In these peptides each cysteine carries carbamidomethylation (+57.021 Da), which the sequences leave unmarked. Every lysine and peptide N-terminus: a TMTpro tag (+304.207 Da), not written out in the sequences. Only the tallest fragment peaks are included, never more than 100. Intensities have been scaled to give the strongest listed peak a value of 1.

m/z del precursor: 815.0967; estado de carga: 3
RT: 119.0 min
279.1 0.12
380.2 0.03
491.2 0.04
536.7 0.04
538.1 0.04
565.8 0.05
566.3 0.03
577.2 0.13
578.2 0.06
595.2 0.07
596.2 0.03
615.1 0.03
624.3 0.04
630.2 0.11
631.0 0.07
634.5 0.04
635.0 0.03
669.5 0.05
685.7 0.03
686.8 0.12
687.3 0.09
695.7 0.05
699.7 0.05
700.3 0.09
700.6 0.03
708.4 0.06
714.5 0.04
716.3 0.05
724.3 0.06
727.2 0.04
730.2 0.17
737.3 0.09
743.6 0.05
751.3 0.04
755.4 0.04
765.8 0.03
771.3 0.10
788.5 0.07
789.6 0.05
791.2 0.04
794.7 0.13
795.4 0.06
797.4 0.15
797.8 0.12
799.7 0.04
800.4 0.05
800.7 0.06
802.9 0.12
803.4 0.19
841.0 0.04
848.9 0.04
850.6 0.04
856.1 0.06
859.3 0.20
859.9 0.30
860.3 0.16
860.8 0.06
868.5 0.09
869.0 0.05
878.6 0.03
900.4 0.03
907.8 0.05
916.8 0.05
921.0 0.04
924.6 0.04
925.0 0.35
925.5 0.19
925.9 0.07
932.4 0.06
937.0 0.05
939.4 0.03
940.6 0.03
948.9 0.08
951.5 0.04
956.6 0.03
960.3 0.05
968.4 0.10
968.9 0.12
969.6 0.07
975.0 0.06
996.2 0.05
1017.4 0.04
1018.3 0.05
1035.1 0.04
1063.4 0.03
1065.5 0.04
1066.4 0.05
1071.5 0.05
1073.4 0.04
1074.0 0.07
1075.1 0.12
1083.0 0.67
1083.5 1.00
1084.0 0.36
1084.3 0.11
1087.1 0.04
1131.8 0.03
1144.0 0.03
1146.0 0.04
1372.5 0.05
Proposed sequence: LQADWVLEIDTFLSQTPY
Assignment confidence: 0.90
Mods: only the fixed ones
Elemental formula: C108[13C]7H172N22[15N]2O34
Precursor error: +1.6 ppm
Cleavages seen: 8 of 17
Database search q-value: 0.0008
Protein match: Glutaminyl-peptide cyclotransferase (QPCT, G7N9U7)
Location: 98-115
Taxon: Macaca mulatta
Peptide ends: one end was not made by the enzyme
Matched peaks: y2 279.1 | y3 380.2 | y5-H2O 577.2 | y5-H2O iso1 578.2 | y5 595.2 | b9 2+ 686.8 | y6 708.4 | b11 2+ 794.7 | b12 2+ 868.5 | b13 2+ 925.0 | y8 956.6 | b14 2+ 968.9 | y9 1071.5 | b16 2+ 1083.5

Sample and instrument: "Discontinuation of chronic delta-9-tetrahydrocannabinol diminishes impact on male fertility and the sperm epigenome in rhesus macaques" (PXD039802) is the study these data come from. The sample was sourced from Macaca mulatta. Experimental condition: run type: fraction series; material: seminal fluid; mixed conditions: pre-THC, moderate THC, heavy THC and post-discontinuation samples plus pooled reference. Digestion was done with trypsin. Acquisition was done on Orbitrap Fusion. Fragments were measured at unit resolution, so match them within 0.5 m/z.